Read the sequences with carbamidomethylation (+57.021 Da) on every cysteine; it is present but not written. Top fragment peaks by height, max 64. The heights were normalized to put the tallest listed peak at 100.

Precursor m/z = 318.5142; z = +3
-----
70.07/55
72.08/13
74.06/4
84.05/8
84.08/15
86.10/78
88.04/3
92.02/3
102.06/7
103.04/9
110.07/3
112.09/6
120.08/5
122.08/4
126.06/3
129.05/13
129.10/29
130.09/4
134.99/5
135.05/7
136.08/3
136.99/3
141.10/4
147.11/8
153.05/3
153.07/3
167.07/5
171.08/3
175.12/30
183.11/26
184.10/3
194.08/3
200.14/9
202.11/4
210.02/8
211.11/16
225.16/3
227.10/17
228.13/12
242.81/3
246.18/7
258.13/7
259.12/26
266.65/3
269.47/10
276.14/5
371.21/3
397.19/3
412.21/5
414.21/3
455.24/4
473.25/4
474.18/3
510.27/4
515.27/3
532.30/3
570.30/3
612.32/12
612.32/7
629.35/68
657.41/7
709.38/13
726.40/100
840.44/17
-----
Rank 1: LNPPSNRR
Assignment confidence: secure, 98%
Competing matches: -
PTMs: none; Elemental formula: C39H68N16O12; Monoisotopic mass: 952.5203 Da; Error: +0.5 ppm; Bonds covered: 5 of 7; Protein: Eukaryotic translation initiation factor 3 subunit C (NIP1, P32497); Protein positions: 805-812; Organism: Saccharomyces cerevisiae; Precursor neutral mass: 952.521 Da; Order not fixed by the main ion series: S5-R7
Matched peaks: y(1) 175.12, y(4) 532.30, y(4)++ 266.65, y(5) 629.35, y(6) 726.40, y(6)+++ 242.81, y(7) 840.44, b(2) 228.13, y(4)-NH3 515.27, y(5)-NH3 612.32, y(6)-NH3 709.38, y(7)-NH3++ 412.21, b(2)-NH3 211.11, a(2) 200.14, internal-PSNR 455.24, Imm-P 70.07, Imm-L/I 86.10, Imm-R-NH3 112.09

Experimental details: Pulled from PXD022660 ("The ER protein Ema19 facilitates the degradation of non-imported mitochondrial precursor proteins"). Species in the dataset: Chlamydomonas reinhardtii and Saccharomyces cerevisiae. Sample conditions: material: cell lysate; medium: full medium with 2% glucose; extract: GFP-Trap co-immunoprecipitation, on-bead tryptic digest. Proteins were cut into peptides with trypsin. The measurements were made on Q Exactive HF. Note that fragments of known charge are reported as if singly charged.